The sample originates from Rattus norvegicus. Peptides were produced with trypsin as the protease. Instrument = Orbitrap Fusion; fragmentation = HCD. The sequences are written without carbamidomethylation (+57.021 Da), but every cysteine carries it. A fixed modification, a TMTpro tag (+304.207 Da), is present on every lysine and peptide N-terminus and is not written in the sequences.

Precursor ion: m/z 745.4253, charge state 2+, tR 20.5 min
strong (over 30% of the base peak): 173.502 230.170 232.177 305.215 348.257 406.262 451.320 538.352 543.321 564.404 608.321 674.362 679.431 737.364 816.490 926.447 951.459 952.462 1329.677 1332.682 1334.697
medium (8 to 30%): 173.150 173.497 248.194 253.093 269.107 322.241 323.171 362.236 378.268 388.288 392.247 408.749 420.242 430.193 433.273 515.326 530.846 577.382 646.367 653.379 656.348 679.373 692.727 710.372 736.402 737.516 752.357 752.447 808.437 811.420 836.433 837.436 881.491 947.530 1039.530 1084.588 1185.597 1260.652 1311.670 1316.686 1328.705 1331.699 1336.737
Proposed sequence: THMHDLK
Conf.: 0.99
Elemental formula: C53[13C]14H110N14[15N]4O17S
Calculated monoisotopic mass: 1488.8368 Da
Precursor error: -0.5 ppm
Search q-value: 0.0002
Measured neutral mass: 1488.836 Da
Order not fixed by the main ion series: none
Interpreted peaks: 305.215 = intact tag, 378.268 = a(1), 406.262 = b(1), 408.749 = y(4) 2+, 451.320 = y(1), 515.326 = a(2), 543.321 = b(2), 564.404 = y(2), 646.367 = a(3), 656.348 = b(3)-H2O, 674.362 = b(3), 679.431 = y(3), 811.420 = b(4), 816.490 = y(4), 926.447 = b(5), 947.530 = y(5), 1039.530 = b(6), 1084.588 = y(6)
Probable co-eluting peptide: STDEVDSK (2+, m/z 744.91): 538.352 = y(2), 608.321 = b(3), 653.379 = y(3), 737.364 = b(4), 752.447 = y(4), 836.433 = b(5), 881.491 = y(5), 951.459 = b(6)